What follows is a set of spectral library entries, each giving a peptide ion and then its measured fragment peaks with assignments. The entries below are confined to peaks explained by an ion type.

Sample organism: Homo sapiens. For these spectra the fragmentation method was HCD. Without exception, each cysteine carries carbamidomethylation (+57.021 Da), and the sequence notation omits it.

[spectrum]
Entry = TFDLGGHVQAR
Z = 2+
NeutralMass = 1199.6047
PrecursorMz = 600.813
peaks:
221.13 = 100 "a2"
724.39 = 85 "y7"
952.50 = 63 "y9"
364.15 = 45 "b3"
837.47 = 36 "y8"
249.12 = 22 "b2"
667.37 = 21 "y6"
473.29 = 18 "y4"
362.70 = 16 "y7++"
120.08 = 15 "Imm-F"
374.22 = 14 "y3"
419.24 = 14 "y8++"
175.12 = 13 "y1"
610.35 = 11 "y5"
263.10 = 11 "internal-FD"
305.68 = 10 "y5++"
201.12 = 10 "internal-DL-CO"
476.75 = 9 "y9++"
110.07 = 8 "Imm-H"
246.16 = 7 "y2"
334.19 = 6 "y6++"
707.36 = 6 "y7-NH3"
252.11 = 5 "internal-GGH"
935.48 = 5 "y9-NH3"
101.07 = 5 "Imm-Q"
351.18 = 5 "internal-GGHV"
550.29 = 4 "y10++"
346.14 = 4 "b3-H2O"
728.34 = 3 "b7"
700.35 = 3 "a7"
229.12 = 3 "internal-DL"
195.09 = 2 "internal-GH"
231.11 = 2 "b2-H2O"
365.20 = 2 "internal-HVQ"
235.11 = 2 "internal-FD-CO"
593.32 = 2 "y5-NH3"
357.19 = 2 "y3-NH3"
820.45 = 2 "y8-NH3"
934.49 = 2 "y9-H2O"
1099.57 = 2 "y10"
541.28 = 2 "y10-H2O++"
112.09 = 2 "Imm-R-NH3"
167.09 = 2 "internal-GH-CO"
237.14 = 2 "internal-HV"
294.16 = 1 "internal-GHV"
158.09 = 1 "y1-NH3"
Probability correct: 99%

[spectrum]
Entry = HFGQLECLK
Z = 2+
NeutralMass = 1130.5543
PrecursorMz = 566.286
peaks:
110.07 = 100 "Imm-H"
257.14 = 92 "a2"
285.13 = 67 "b2"
847.43 = 54 "y7"
129.10 = 52 "y1-H2O"
994.50 = 41 "y8"
147.11 = 40 "y1"
420.23 = 40 "y3"
130.09 = 36 "y1-NH3"
712.34 = 32 "b6"
583.30 = 22 "b5"
470.21 = 20 "b4"
133.04 = 20 "Imm-C(cam)"
662.35 = 16 "y5"
260.20 = 16 "y2"
872.37 = 15 "b7"
549.27 = 15 "y4"
333.15 = 12 "internal-FGQ"
120.08 = 11 "Imm-F"
324.14 = 10 "b3-H2O"
403.16 = 9 "internal-LEC"
246.13 = 9 "internal-CL-CO"
428.21 = 9 "internal-GQLE"
186.09 = 8 "internal-GQ"
844.38 = 8 "a7"
555.31 = 7 "a5"
299.17 = 7 "internal-GQL"
790.42 = 7 "y6"
531.26 = 6 "y4-H2O"
684.34 = 6 "a6"
243.13 = 5 "internal-LE"
274.12 = 5 "internal-CL"
371.19 = 4 "internal-QLE"
342.16 = 4 "b3"
557.28 = 4 "precursor-H2O++"
Probability correct: 99%